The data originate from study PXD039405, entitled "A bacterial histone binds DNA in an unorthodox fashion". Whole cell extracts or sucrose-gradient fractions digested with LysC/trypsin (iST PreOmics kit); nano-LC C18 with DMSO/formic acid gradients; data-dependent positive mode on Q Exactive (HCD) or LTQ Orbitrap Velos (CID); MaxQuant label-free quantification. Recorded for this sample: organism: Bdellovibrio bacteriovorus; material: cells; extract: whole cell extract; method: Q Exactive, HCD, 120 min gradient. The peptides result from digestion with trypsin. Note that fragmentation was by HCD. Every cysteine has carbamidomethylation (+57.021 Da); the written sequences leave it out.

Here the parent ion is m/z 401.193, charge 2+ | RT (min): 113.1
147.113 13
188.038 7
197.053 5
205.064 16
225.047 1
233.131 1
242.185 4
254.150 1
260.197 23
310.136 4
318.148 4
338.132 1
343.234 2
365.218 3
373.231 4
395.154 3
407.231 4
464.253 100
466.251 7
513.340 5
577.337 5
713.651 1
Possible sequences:
1. SYSGPYK 80%
Measured neutral mass: 800.371 Da
Fragment ions: y1 (147.113) | a3 (310.136) | b3 (338.132) | b4 (395.154) | y3 (407.231) | y4 (464.253)